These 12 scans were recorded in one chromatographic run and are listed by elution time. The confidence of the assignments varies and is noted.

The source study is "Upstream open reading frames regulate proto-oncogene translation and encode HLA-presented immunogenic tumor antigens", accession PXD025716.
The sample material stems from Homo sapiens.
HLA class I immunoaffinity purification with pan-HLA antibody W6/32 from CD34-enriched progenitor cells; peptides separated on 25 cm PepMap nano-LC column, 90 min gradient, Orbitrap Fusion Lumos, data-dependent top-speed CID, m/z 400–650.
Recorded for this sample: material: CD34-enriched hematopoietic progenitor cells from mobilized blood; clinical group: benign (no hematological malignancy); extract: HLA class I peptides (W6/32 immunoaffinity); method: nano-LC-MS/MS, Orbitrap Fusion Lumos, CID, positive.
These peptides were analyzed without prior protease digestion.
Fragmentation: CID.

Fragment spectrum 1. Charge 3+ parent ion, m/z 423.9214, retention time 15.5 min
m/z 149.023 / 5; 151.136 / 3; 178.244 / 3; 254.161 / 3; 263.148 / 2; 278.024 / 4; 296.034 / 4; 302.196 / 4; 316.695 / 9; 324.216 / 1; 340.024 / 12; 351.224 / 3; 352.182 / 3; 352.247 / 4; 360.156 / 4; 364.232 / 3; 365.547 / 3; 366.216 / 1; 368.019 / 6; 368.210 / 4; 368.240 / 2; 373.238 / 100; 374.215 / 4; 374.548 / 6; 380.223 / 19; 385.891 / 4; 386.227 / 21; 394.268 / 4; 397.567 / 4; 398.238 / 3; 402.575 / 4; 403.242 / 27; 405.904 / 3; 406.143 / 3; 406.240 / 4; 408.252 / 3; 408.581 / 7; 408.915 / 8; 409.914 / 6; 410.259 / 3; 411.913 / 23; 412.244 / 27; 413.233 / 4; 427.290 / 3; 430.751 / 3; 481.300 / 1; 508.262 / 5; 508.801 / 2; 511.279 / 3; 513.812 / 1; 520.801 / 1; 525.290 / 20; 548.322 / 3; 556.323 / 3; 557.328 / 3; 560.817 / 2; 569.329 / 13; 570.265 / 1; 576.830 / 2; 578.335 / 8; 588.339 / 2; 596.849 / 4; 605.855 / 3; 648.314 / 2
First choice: RPRDTRRISL
Match confidence: 90%
PTMs: none
Cleavages seen: 4 of 9
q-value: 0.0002
Protein match: Piezo-type mechanosensitive ion channel component 1 (PIEZO1, Q92508)
Explained peaks: 373.238 is y6 2+, 525.290 is b4, 508.262 is b4-NH3, 557.328 is y9 2+, 430.751 is y7 2+, 410.259 is b3, 548.322 is y9-H2O 2+, 254.161 is b2, 364.232 is y6-H2O 2+, 263.148 is b4 2+, 508.801 is y8 2+

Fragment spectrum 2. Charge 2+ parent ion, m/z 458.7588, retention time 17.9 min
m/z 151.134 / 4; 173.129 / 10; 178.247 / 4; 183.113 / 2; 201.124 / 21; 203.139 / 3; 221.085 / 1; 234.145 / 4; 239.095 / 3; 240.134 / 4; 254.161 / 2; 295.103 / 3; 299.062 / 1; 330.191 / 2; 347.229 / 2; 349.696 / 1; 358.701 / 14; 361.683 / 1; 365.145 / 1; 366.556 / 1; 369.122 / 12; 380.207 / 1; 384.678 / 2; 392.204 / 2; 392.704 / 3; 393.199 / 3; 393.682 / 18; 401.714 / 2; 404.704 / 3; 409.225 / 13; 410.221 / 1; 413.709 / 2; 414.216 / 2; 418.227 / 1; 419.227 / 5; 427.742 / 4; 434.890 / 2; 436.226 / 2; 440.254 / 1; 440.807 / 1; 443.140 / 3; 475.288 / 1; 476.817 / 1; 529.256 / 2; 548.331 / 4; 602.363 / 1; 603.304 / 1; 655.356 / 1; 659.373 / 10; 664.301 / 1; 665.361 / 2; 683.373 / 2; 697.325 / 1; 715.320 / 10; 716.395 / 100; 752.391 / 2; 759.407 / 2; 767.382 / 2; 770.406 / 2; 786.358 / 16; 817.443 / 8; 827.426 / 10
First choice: VTGPSQISK
Match confidence: 99%
PTMs: none
Cleavages seen: 7 of 8
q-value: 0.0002
Protein match: Microtubule-actin cross-linking factor 1, isoforms 1/2/3/4/5 (MACF1, Q9UPN3)
Explained peaks: 716.395 is y7, 201.124 is b2, 358.701 is y7 2+, 409.225 is y8 2+, 173.129 is a2, 659.373 is y6, 817.443 is y8, 234.145 is y2, 240.134 is b3-H2O, 347.229 is y3, 683.373 is b7, 752.391 is b8-H2O, 183.113 is b2-H2O, 330.191 is y6 2+, 665.361 is b7-H2O, 770.406 is b8, 349.696 is y7-H2O 2+, 475.288 is y4

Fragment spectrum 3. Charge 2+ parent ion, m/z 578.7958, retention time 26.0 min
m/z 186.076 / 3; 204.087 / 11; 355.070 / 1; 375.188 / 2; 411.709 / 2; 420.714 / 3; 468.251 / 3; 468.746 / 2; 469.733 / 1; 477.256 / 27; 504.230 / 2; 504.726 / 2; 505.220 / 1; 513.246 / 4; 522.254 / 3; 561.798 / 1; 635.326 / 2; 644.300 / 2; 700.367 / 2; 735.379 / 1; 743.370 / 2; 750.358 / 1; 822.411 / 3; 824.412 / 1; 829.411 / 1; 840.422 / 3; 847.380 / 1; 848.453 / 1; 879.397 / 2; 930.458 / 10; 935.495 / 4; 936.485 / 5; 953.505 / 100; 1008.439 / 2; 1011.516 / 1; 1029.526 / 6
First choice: LPDQEQLNSL
Match confidence: 60%
Explained peaks: 824.412 is b7
Apparently also in the isolation window: KVTEGSFVYK (2+, m/z 579.31): 700.367 is y6, 829.411 is y7, 848.453 is b8, 930.458 is y8, 1011.516 is b9, 1029.526 is y9

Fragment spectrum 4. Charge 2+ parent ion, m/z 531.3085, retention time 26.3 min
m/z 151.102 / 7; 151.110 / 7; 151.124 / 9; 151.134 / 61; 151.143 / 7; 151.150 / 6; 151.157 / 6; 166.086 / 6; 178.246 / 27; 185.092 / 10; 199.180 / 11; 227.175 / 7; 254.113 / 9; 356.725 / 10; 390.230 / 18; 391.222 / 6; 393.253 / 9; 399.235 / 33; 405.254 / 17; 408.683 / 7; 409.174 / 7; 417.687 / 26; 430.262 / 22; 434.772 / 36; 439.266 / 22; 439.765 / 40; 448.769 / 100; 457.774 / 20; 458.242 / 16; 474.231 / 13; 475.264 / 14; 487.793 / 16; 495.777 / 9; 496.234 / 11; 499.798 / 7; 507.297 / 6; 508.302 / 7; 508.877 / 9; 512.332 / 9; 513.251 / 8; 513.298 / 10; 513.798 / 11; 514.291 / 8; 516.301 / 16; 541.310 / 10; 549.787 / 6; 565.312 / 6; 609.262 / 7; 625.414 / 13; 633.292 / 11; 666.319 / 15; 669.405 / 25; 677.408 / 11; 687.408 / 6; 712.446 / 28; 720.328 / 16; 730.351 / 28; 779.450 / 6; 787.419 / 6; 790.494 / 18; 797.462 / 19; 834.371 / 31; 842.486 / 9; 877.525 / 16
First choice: SPSLRKQVF
Match confidence: 99%
PTMs: none
Cleavages seen: 8 of 8
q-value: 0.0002
Protein match: Lysine-rich nucleolar protein 1 (KNOP1, Q1ED39)
Explained peaks: 448.769 is b8 2+, 439.765 is b8-H2O 2+, 399.235 is b7 2+, 669.405 is b6, 439.266 is y7 2+, 430.262 is y7-H2O 2+, 797.462 is b7, 790.494 is y6, 390.230 is b7-H2O 2+, 877.525 is y7, 487.793 is y8 2+, 677.408 is y5, 541.310 is b5, 185.092 is b2, 512.332 is internal RKQV, 254.113 is b3-H2O, 166.086 is y1, 779.450 is b7-H2O

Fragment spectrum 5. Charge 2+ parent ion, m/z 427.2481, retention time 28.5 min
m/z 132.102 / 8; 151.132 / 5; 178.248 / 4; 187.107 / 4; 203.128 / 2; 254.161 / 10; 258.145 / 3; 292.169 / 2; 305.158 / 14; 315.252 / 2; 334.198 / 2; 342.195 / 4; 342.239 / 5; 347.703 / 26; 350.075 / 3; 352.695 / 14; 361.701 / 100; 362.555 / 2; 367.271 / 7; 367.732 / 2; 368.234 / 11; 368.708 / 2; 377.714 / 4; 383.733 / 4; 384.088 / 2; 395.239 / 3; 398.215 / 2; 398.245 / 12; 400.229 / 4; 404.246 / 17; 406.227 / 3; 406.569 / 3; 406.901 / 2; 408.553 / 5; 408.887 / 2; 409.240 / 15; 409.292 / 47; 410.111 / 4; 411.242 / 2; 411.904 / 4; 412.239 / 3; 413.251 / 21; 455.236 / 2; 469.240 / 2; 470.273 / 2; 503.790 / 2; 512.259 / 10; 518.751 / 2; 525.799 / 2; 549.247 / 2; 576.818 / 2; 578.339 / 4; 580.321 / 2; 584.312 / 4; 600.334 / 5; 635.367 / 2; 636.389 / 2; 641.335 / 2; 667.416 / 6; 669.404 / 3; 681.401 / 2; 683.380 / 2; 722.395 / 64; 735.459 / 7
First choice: RPGSGGPLL
Match confidence: 50%
Next best: SPRGGGPLI - 30%
Explained peaks (best match): 361.701 is b8 2+, 722.395 is b8, 305.158 is b7 2+, 352.695 is b8-H2O 2+, 512.259 is b6, 254.161 is b2, 132.102 is y1, 342.239 is y3, 600.334 is y7, 398.215 is b4, 455.236 is b5

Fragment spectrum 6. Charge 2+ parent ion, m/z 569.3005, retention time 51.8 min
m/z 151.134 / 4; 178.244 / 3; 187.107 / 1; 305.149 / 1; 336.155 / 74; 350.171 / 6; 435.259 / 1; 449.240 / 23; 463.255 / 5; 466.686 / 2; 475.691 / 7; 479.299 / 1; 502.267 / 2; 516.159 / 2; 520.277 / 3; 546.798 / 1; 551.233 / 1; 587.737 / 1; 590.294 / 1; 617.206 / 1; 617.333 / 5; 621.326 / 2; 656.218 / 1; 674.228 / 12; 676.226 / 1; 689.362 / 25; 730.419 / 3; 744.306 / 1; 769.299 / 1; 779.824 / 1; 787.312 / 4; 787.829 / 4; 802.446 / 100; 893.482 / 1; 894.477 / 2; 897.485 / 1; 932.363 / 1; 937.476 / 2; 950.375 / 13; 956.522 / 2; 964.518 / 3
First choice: KQFDAVLPGY
Match confidence: 90%
PTMs: none
Cleavages seen: 4 of 9
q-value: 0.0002
Protein match: Histone-lysine N-methyltransferase 2D (KMT2D, O14686)
Explained peaks: 802.446 is b7, 336.155 is y3, 689.362 is b6, 449.240 is y4, 956.522 is b9, 590.294 is b5

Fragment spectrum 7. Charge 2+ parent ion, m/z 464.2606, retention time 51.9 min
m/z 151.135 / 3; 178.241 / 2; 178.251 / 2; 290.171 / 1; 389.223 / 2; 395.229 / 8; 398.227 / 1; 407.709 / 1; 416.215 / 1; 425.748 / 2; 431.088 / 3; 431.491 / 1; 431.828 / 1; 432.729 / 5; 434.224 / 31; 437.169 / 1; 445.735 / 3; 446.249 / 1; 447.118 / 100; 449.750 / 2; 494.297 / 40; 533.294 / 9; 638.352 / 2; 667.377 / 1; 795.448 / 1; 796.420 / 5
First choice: SPPLVGSSAL
Match confidence: 90%
PTMs: none
Cleavages seen: 4 of 9
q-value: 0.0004
Protein match: Ras-responsive element-binding protein 1 (RREB1, Q92766)
Explained peaks: 494.297 is b5, 434.224 is y5, 533.294 is y6, 395.229 is b4, 796.420 is b9, 638.352 is b7, 290.171 is y3, 416.215 is y5-H2O

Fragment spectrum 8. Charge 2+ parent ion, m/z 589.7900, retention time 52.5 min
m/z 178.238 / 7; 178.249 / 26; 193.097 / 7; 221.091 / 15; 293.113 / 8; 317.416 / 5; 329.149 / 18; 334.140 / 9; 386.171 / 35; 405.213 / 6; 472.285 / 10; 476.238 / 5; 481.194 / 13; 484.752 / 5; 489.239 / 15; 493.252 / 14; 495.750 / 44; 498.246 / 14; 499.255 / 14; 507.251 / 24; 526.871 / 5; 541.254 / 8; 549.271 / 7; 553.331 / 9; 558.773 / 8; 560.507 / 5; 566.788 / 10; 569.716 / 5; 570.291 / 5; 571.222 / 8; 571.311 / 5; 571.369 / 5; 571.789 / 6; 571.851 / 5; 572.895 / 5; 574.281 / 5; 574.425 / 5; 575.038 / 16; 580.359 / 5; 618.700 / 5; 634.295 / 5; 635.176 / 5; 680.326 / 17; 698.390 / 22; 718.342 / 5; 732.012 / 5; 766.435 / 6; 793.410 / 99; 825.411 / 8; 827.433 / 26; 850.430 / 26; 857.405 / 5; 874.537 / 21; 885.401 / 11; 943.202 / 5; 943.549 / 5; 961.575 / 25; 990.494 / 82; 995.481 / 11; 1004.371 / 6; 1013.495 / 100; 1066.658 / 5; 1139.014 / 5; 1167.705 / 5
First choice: STYEKALGYF
Match confidence: 99%
PTMs: none
Cleavages seen: 8 of 9
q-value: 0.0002
Protein match: Regulator of microtubule dynamics protein 1 (RMDN1, Q96DB5)
Explained peaks: 1013.495 is b9, 793.410 is b7, 990.494 is y8, 495.750 is y8 2+, 386.171 is y3, 850.430 is b8, 827.433 is y7, 507.251 is b9 2+, 698.390 is y6, 329.149 is y2, 680.326 is b6, 221.091 is internal GY, 499.255 is y4, 498.246 is b9-H2O 2+, 481.194 is b4, 995.481 is b9-H2O, 334.140 is b3-H2O, 293.113 is internal YE, 193.097 is internal GY-CO, 405.213 is y7-H2O 2+, 570.291 is y5

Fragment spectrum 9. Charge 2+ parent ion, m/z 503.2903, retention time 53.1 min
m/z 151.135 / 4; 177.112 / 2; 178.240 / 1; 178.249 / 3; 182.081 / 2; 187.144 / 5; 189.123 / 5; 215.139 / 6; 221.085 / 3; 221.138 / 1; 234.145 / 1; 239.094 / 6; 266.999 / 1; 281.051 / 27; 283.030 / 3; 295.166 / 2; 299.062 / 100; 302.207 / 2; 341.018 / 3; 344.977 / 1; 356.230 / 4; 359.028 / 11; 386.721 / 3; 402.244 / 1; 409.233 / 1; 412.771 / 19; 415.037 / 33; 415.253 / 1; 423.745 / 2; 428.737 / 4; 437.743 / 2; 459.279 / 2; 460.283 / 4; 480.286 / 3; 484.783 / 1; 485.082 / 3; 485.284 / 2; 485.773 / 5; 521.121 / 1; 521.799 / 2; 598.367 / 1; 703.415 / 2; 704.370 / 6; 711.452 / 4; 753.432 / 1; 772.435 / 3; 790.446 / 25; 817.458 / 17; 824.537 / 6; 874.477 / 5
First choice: SPHPTALLGL
Match confidence: 90%
PTMs: none
Cleavages seen: 3 of 9
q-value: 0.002
Protein match: Leukocyte-associated immunoglobulin-like receptor 1 (LAIR1, Q6GTX8)
Explained peaks: 817.458 is b8, 704.370 is b7, 189.123 is y2, 874.477 is b9, 428.737 is b9-H2O 2+, 437.743 is b9 2+, 302.207 is y3, 409.233 is b8 2+, 402.244 is y8-H2O 2+

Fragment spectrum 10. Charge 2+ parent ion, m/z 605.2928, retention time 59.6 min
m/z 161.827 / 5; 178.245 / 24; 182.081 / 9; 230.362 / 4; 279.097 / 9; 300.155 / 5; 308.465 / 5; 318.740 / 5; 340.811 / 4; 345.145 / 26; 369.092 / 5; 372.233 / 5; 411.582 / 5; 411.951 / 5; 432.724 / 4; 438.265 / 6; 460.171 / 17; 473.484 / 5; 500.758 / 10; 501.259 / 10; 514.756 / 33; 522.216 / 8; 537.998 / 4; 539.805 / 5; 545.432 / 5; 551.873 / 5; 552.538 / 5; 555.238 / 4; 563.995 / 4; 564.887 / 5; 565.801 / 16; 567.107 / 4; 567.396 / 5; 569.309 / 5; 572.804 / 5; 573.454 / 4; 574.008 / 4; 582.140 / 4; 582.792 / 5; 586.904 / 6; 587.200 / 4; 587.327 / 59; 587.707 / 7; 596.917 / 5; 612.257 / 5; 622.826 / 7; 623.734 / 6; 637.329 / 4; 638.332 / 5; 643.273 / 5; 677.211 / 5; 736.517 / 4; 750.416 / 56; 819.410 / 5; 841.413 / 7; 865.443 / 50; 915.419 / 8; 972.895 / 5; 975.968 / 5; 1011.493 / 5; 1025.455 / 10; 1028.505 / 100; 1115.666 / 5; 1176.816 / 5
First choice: ALDSHILDYY
Match confidence: 99%
PTMs: none
Cleavages seen: 6 of 9
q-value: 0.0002
Protein match: tRNA (guanine(6)-N(2))-methyltransferase THUMP3 (THUMPD3, Q9BV44)
Explained peaks: 1028.505 is b9, 750.416 is b7, 865.443 is b8, 514.756 is b9 2+, 345.145 is y2, 460.171 is y3, 1025.455 is y8, 182.081 is y1, 279.097 is internal DY, 300.155 is b3, 637.329 is b6, 555.238 is y4-H2O

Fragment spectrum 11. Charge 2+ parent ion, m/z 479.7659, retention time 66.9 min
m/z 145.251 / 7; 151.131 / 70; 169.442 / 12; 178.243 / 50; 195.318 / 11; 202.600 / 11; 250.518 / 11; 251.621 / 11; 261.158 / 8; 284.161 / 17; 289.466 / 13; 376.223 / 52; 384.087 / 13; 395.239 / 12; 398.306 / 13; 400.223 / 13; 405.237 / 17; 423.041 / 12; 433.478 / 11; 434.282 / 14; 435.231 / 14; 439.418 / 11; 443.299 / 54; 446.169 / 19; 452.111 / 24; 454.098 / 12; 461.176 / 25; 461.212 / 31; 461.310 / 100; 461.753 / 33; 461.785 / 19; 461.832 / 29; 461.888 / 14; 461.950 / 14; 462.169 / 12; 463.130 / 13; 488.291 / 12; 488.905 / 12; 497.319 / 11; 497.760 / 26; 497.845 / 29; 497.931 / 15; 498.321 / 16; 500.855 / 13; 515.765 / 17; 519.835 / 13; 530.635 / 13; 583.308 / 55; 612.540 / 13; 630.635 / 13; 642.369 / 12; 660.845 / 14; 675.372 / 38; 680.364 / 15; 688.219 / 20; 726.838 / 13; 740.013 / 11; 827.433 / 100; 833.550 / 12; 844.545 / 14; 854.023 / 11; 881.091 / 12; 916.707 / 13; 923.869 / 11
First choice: SPVPTTPFL
Match confidence: 95%
PTMs: none
Cleavages seen: 4 of 8
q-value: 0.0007
Protein match: Eukaryotic translation initiation factor 4E transporter (EIF4ENIF1, Q9NRA8)
Explained peaks: 827.433 is b8, 583.308 is b6, 376.223 is y3, 675.372 is y6, 284.161 is b3, 680.364 is b7, 261.158 is y2-H2O

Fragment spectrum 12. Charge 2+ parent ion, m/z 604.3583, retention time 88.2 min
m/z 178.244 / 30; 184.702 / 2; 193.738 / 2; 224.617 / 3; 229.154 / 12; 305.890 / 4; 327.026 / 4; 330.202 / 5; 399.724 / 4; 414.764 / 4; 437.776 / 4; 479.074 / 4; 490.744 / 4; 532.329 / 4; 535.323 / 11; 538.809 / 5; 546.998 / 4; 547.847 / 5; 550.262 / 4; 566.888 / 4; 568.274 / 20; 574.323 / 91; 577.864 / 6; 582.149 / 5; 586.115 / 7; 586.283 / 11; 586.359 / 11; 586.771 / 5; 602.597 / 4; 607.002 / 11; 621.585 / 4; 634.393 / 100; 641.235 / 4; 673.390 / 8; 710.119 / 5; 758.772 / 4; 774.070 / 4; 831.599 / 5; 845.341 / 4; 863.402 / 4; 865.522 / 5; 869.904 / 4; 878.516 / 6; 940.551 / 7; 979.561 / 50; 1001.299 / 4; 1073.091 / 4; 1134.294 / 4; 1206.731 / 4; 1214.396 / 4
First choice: GPIGPIVPFTPI
Match confidence: 90%
PTMs: none
Cleavages seen: 5 of 11
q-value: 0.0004
Protein match: Ubiquilin-2 (UBQLN2, Q9UHD9)
Explained peaks: 634.393 is b7, 574.323 is y5, 979.561 is b10, 229.154 is y2, 535.323 is b6, 673.390 is y6, 940.551 is y9, 878.516 is b9, 865.522 is y8-H2O, 330.202 is y3